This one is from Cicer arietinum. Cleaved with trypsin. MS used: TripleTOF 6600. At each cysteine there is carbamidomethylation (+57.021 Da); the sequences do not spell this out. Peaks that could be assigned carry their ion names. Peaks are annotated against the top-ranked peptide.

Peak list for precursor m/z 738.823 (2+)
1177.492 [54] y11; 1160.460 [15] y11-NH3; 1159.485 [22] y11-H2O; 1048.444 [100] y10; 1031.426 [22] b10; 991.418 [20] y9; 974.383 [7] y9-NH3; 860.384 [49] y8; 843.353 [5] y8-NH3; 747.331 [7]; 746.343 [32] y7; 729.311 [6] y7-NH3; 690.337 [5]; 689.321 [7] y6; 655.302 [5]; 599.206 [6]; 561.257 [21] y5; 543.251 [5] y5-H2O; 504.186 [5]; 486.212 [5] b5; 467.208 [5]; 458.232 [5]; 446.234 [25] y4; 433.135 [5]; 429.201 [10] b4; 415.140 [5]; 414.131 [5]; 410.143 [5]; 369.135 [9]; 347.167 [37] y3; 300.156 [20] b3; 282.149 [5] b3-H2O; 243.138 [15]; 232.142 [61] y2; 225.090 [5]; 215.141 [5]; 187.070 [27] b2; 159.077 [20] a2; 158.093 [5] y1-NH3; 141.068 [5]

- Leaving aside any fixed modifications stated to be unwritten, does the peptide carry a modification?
  No, none to report.

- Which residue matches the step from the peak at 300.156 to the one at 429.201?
  The separation is 129.045, consistent with glutamate (E) at residue mass 129.043.

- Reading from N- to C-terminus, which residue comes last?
  It is arginine (R).

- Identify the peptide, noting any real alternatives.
  DAIEGMNGQDVDGR - 0.99

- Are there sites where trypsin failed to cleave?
  Count: 0.

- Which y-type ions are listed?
  y2, y3, y4, y5, y6, y7, y8, y9, y10 and y11.